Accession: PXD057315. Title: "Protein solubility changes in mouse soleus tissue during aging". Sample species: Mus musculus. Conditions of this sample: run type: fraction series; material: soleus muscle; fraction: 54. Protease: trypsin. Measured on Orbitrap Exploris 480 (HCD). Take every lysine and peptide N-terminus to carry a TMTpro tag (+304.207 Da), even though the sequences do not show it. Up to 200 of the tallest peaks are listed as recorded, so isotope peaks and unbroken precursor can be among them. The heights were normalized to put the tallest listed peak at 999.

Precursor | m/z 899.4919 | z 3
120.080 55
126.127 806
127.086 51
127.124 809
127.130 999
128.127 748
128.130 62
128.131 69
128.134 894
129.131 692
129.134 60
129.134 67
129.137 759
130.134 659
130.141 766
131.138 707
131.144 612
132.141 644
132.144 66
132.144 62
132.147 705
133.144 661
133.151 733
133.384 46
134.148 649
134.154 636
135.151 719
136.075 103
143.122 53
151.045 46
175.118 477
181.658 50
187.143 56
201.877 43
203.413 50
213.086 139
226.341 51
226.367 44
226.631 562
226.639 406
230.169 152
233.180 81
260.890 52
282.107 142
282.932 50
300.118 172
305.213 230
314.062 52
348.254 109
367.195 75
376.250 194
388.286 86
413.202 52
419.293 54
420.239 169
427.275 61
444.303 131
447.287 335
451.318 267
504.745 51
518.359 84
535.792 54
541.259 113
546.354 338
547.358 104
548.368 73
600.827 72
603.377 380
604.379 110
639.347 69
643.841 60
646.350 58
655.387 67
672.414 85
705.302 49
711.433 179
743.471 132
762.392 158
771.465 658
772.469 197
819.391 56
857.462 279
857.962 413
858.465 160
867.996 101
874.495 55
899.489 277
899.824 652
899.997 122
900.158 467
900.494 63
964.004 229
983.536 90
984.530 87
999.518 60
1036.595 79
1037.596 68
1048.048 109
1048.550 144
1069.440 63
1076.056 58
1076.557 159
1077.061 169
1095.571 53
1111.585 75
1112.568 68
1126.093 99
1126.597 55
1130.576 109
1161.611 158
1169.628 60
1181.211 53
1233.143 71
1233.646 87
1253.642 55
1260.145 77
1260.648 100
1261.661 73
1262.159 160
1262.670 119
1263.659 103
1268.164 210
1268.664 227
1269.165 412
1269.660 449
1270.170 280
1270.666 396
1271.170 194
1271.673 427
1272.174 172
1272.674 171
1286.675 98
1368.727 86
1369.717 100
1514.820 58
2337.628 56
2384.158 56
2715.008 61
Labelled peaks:
- 175.118: y1 +R
- 444.303: y3 +LR
- 672.414: y5 +VE
- 1286.675: y11
- 643.841: y11++
- 857.462: y15++
- 1076.056: y20++
- 376.250: b1 +A
- 447.287: b2 +A
- 546.354: b3 +V
- 603.377: b4 +G
- 771.465: b6 +PA
- 983.536: b8 +PD
- 427.275: y3-NH3
- 655.387: y5-NH3
- 1111.585: y9-NH3
- 1368.727: y12-NH3
- 348.254: a1
- 419.293: a2
- 518.359: a3
- 743.471: a6
- 899.489: precursor+++
- 282.107: PDS-H2O internal
- 300.118: PDS internal
- 413.202: PDSL internal
- 541.259: PDSLQ internal
- 305.213: intact tag
- 126.127: reporter ion
- 127.124: reporter ion
- 127.130: reporter ion
- 128.127: reporter ion
- 128.130: reporter ion
- 128.131: reporter ion
- 128.134: reporter ion
- 129.131: reporter ion
- 129.134: reporter ion
- 129.134: reporter ion
- 129.137: reporter ion
- 130.134: reporter ion
- 130.141: reporter ion
- 131.138: reporter ion
- 131.144: reporter ion
- 132.141: reporter ion
- 132.144: reporter ion
- 132.144: reporter ion
- 132.147: reporter ion
- 133.144: reporter ion
- 133.151: reporter ion
- 134.148: reporter ion
- 134.154: reporter ion
- 135.151: reporter ion
- 547.358: b3 M+1
- 604.379: b4 M+1
- 772.469: b6 M+1
- 857.962: y15++ M+1
- 858.465: y15++ M+2
- 899.824: precursor+++ M+1
- 900.158: precursor+++ M+2
- 900.494: precursor+++ M+3
Top hit: AAVGPAPDSLQVSAQQAEVELRR
Confidence: probable, 90%
Modified residues: only the fixed ones; Molecular formula: C109[13C]7H195N33[15N]2O38; Bond coverage: 10 of 22; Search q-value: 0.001; Source protein: Rab-interacting lysosomal protein (Rilp, Q5ND29); Protein positions: 67-89; Taxon: Mus musculus; Order not fixed by the main ion series: P5-A6, P7-D8, S9-V12, S13-E18, V19-E20, L21-R22